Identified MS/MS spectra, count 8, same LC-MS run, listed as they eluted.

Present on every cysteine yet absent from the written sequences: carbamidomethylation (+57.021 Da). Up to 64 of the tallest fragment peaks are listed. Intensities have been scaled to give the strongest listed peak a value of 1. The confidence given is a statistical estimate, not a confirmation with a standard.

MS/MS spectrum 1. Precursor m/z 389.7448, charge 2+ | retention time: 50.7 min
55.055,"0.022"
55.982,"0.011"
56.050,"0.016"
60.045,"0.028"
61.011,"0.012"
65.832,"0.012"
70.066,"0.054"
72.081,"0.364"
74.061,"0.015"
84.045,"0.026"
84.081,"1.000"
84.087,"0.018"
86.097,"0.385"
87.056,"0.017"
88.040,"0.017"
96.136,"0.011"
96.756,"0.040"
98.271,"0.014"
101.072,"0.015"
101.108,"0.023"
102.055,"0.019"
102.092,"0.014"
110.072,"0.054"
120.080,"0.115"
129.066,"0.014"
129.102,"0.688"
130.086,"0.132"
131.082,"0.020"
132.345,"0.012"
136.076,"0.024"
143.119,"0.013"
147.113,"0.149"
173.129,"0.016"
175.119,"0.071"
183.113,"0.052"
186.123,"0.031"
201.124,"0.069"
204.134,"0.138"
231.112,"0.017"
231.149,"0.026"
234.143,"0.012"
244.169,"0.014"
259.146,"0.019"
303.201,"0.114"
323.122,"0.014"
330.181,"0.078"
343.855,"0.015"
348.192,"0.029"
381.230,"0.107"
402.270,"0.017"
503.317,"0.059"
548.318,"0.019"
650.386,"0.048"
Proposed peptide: KFTVVGK (confident)
Precursor error: +0.2 ppm; Intensity explained: 72%; Cleavages seen: 6 of 6; Order not shown by the fragments: none
Fragment ions: 72.081 is Imm-V, 74.061 is Imm-T, 84.081 is Imm-K-NH3, 101.108 is a(1), 120.080 is Imm-F, 129.102 is y(1)-H2O, 130.086 is y(1)-NH3, 147.113 is y(1), 186.123 is y(2)-H2O, 204.134 is y(2), 259.146 is b(2)-NH3, 303.201 is y(3), 330.181 is int. FTV-H2O, 348.192 is int. FTV, 381.230 is parent-NH3(2+), 402.270 is y(4), 503.317 is y(5), 650.386 is y(6)

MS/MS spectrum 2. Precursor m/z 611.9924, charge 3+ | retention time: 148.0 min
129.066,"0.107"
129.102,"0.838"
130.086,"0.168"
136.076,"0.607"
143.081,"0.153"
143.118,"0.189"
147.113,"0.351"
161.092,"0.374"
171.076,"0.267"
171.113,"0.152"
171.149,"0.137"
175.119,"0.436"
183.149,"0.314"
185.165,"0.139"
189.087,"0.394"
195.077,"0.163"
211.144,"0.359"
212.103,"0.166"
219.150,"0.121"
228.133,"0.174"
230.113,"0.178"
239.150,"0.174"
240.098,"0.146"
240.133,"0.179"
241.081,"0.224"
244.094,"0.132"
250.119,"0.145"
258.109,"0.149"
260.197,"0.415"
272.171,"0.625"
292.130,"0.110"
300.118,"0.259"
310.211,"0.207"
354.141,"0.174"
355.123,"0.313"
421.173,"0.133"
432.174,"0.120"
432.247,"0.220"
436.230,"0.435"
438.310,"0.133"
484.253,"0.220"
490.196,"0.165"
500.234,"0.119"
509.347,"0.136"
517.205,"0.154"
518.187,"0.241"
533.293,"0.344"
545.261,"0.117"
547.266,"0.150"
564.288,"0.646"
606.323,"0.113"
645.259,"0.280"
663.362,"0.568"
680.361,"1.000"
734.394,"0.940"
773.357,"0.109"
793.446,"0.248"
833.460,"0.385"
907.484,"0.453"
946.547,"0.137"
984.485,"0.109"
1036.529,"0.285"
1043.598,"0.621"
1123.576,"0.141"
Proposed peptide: QENYQKPLVAVQFNR (confident)
Precursor error: +1.1 ppm; Intensity explained: 49%; Cleavages seen: 9 of 14; Order not shown by the fragments: Q1-E2, N3-K6, F13-N14
Fragment ions: 136.076 is Imm-Y, 143.118 is int. VA-CO, 171.113 is int. VA, 175.119 is y(1), 183.149 is int. PL-CO, 211.144 is int. PL, 228.133 is int. VQ, 230.113 is a(2), 240.098 is b(2)-H2O, 241.081 is b(2)-NH3, 244.094 is int. EN, 258.109 is b(2), 292.130 is int. YQ, 310.211 is int. PLV, 354.141 is b(3)-H2O, 355.123 is b(3)-NH3, 436.230 is y(3), 438.310 is int. KPLV, 517.205 is b(4)-H2O, 518.187 is b(4)-NH3, 547.266 is y(4)-NH3, 564.288 is y(4), 645.259 is b(5)-H2O, 663.362 is y(5), 734.394 is y(6), 773.357 is b(6)-H2O, 833.460 is y(7), 946.547 is y(8), 984.485 is b(8)-NH3, 1043.598 is y(9)
Apparently also in the isolation window: TSENIFTGDIK/2 at m/z 612.81, with 147.113 is y(1), 189.087 is b(2), 260.197 is y(2), 432.174 is b(4), 432.247 is y(4), 533.293 is y(5), 680.361 is y(6), 793.446 is y(7), 907.484 is y(8), 1036.529 is y(9)

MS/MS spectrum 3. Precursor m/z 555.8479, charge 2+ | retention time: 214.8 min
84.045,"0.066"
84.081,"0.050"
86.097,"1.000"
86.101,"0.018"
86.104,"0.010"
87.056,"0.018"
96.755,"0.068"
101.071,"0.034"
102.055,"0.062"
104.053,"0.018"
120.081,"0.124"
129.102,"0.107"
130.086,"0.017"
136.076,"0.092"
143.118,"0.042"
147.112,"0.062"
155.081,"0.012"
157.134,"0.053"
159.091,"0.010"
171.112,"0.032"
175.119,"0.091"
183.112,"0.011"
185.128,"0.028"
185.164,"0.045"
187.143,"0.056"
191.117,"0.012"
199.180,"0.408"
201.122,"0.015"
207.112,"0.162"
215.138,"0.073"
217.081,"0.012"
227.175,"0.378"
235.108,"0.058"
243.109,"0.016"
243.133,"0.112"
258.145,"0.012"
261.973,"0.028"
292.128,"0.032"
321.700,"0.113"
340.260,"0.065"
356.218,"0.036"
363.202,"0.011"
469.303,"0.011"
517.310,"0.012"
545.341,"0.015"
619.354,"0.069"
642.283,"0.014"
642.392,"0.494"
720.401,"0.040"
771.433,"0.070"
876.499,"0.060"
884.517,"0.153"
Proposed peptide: LLLEPGLTVR (confident)
Precursor error: +0.4 ppm; Intensity explained: 72%; Cleavages seen: 5 of 9; Order not shown by the fragments: G6-V9
Fragment ions: 84.045 is Imm-E-H2O, 86.097 is Imm-L/I, 102.055 is Imm-E, 143.118 is int. GL-CO, 155.081 is int. PG, 171.112 is int. GL, 175.119 is y(1), 183.112 is int. TV-H2O, 187.143 is int. LT-CO, 199.180 is a(2), 201.122 is int. TV, 215.138 is int. LT, 227.175 is b(2), 243.133 is int. LE, 321.700 is y(6)(2+), 340.260 is b(3), 356.218 is int. LLE, 469.303 is b(4), 545.341 is y(5), 642.392 is y(6), 771.433 is y(7), 884.517 is y(8)

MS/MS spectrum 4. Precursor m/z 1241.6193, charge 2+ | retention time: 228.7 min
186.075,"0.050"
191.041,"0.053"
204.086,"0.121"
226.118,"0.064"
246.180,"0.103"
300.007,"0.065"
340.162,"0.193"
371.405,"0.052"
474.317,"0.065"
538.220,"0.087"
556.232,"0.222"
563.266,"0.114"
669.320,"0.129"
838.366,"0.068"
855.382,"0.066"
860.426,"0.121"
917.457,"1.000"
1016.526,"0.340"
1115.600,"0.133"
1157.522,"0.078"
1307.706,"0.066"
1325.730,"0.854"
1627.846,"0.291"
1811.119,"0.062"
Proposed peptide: DAPQNSEISSQPIVVGPTVDSDVK (fairly confident)
Precursor error: +0.2 ppm; Intensity explained: 86%; Cleavages seen: 8 of 23; Order not shown by the fragments: D1-I8, S9-Q11, P12-I13, P17-V19, D20-D22, V23-K24
Fragment ions: 226.118 is int. PQ, 246.180 is y(2), 340.162 is int. PQN, 556.232 is int. PQNSE, 563.266 is y(5), 669.320 is int. PQNSEI, 838.366 is b(8)-NH3, 855.382 is b(8), 860.426 is y(8), 917.457 is y(9), 1016.526 is y(10), 1115.600 is y(11), 1307.706 is y(13)-H2O, 1325.730 is y(13), 1627.846 is y(16)

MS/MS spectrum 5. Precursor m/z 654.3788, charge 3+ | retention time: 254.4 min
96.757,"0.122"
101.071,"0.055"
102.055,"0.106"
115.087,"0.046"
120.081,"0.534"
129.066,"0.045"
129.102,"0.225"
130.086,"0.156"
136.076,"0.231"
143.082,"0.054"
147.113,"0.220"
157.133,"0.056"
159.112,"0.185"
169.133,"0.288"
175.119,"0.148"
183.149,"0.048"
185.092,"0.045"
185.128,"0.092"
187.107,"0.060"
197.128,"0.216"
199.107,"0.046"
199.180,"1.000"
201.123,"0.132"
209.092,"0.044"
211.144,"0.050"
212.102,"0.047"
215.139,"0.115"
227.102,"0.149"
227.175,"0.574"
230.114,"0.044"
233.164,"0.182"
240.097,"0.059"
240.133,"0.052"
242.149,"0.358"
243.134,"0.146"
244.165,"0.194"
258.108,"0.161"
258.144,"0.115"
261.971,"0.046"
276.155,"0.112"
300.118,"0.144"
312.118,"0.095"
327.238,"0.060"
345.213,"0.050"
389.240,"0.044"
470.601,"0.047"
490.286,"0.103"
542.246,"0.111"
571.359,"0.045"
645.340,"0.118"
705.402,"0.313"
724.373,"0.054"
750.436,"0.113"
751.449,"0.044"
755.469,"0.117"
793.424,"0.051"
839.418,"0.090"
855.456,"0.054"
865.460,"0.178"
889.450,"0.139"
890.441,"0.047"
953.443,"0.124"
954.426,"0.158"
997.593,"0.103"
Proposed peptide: LLEPVPSDIEIALAQKPK (fairly confident)
Precursor error: -5.0 ppm; Intensity explained: 42%; Cleavages seen: 7 of 17; Order not shown by the fragments: E3-V5, P6-I9, E10-I11, A12-L13, A14-K16
Fragment ions: 101.071 is Imm-Q, 102.055 is Imm-E, 129.102 is y(1)-H2O, 130.086 is y(1)-NH3, 147.113 is y(1), 199.180 is a(2), 227.175 is b(2), 242.149 is y(4)-NH3(2+), 244.165 is y(2), 300.118 is int. PSD, 542.246 is int. PSDIE, 571.359 is y(5), 705.402 is y(13)(2+), 755.469 is y(7), 997.593 is y(9)
Apparently also in the isolation window: QEALDFLTLEK/2 at m/z 653.85, with 258.108 is b(2), 276.155 is y(2), 389.240 is y(3), 490.286 is y(4), 750.436 is y(6), 865.460 is y(7)

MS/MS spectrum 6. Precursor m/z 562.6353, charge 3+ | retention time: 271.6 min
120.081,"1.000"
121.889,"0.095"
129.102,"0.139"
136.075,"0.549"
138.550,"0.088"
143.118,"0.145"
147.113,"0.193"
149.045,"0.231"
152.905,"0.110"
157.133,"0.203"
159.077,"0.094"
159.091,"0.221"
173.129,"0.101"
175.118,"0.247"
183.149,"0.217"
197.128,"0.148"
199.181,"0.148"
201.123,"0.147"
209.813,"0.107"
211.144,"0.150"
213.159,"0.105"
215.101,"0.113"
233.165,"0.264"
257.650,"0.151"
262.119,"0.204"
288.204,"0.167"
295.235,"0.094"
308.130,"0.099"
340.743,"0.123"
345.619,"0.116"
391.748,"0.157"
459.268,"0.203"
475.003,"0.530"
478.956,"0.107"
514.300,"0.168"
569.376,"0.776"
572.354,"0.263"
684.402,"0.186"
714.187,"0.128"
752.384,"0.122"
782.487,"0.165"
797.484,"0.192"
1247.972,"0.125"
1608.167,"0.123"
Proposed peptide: AIGM[Oxidation]DLDATPILGNIR (fairly confident)
Precursor error: +1.3 ppm; Intensity explained: 16%; Cleavages seen: 5 of 15; Order not shown by the fragments: A1-T9, P10-I11, G13-N14
Fragment ions: 157.133 is a(2), 175.118 is y(1), 288.204 is y(2), 391.748 is y(7)(2+), 459.268 is y(4), 572.354 is y(5), 782.487 is y(7)

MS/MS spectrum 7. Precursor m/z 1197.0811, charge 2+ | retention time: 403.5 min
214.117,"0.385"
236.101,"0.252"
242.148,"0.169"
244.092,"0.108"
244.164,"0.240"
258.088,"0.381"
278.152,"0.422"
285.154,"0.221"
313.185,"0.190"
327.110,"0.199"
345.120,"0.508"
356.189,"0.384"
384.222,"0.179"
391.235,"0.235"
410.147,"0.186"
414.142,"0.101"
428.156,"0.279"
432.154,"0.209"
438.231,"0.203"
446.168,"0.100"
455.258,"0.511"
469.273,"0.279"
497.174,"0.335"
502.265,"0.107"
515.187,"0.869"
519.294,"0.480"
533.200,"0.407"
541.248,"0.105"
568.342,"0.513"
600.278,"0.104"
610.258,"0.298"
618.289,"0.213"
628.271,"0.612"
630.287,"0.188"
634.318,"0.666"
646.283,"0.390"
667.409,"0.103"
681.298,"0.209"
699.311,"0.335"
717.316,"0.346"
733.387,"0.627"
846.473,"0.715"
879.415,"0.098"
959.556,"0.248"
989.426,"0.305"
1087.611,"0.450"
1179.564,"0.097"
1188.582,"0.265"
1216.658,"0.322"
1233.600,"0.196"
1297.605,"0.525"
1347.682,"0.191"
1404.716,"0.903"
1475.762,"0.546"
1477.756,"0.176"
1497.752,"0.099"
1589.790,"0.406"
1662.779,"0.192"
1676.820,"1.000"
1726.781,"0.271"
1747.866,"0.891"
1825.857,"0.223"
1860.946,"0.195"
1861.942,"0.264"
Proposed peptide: SPCSTIASNAGMEGAIIVDQIMK (confident)
Precursor error: +1.7 ppm; Intensity explained: 66%; Cleavages seen: 18 of 22; Order not shown by the fragments: S1-C3, G14-A15, M22-K23
Fragment ions: 242.148 is int. QI, 244.092 is int. DQ, 258.088 is int. PC, 278.152 is y(2), 327.110 is b(3)-H2O, 345.120 is b(3), 391.235 is y(3), 414.142 is b(4)-H2O, 432.154 is b(4), 446.168 is int. PCST, 502.265 is y(4)-NH3, 515.187 is b(5)-H2O, 519.294 is y(4), 533.200 is b(5), 618.289 is a(6), 628.271 is b(6)-H2O, 630.287 is int. PCSTIA, 634.318 is y(5), 646.283 is b(6), 699.311 is b(7)-H2O, 717.316 is b(7), 733.387 is y(6), 846.473 is y(7), 959.556 is y(8), 989.426 is b(10), 1087.611 is y(10), 1216.658 is y(11), 1347.682 is y(12), 1404.716 is y(13), 1475.762 is y(14), 1589.790 is y(15), 1676.820 is y(16), 1747.866 is y(17), 1860.946 is y(18), 1861.942 is y(18) 13C

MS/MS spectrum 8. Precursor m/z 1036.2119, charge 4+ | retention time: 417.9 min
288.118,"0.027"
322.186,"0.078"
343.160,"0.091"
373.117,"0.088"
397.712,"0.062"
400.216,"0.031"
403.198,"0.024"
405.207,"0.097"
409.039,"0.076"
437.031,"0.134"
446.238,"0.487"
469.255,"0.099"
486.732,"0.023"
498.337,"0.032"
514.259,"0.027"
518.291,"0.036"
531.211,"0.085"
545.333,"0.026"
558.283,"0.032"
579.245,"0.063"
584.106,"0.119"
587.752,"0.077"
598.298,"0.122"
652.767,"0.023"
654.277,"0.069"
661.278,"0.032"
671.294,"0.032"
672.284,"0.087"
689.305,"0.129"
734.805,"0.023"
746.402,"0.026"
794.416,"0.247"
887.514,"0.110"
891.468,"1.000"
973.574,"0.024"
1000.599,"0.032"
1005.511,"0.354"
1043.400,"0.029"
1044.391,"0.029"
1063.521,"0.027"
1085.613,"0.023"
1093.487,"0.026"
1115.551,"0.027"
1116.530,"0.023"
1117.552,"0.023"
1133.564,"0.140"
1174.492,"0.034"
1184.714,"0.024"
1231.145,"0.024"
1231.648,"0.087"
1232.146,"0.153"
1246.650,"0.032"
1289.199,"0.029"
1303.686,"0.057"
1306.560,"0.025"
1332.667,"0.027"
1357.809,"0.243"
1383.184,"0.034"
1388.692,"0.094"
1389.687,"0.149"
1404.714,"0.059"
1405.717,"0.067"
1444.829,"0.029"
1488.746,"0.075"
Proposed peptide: QTDKSEPCDLM[Oxidation]FFGSDDNFENIMTGLQNPPVEFFR (fairly confident); or QTDKSEPCDLMFFGSDDNFENIM[Oxidation]TGLQNPPVEFFR (doubtful)
Localization is not certain.
Precursor error: +0.1 ppm; Intensity explained: 64%; Cleavages seen: 15 of 34; Order not shown by the fragments: Q1-E6, P7-D9, F13-M23, P30-V31, F34-R35
Fragment ions, assuming the first: 322.186 is y(2), 373.117 is int. PCD, 397.712 is y(6)(2+), 400.216 is int. TGLQ, 403.198 is int. IMTG, 446.238 is y(7)(2+), 469.255 is y(3), 531.211 is b(9)(2+), 558.283 is y(9)-H2O(2+), 579.245 is b(10)-NH3(2+), 587.752 is b(10)(2+), 598.298 is y(4), 661.278 is b(11)(2+), 671.294 is b(6)-H2O, 672.284 is b(6)-NH3, 689.305 is b(6), 734.805 is b(12)(2+), 794.416 is y(6), 891.468 is y(7), 1005.511 is y(8), 1043.400 is b(9)-H2O, 1044.391 is b(9)-NH3, 1115.551 is y(9)-H2O, 1116.530 is y(9)-NH3, 1133.564 is y(9), 1174.492 is b(10), 1246.650 is y(10), 1303.686 is y(11), 1404.714 is y(12), 1405.717 is y(12) 13C

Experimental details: In terms of species, the sample is from Trichoplax sp. H2. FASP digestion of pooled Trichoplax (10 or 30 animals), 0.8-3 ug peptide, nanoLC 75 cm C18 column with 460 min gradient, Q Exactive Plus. Digestion: trypsin. Frag. method: HCD.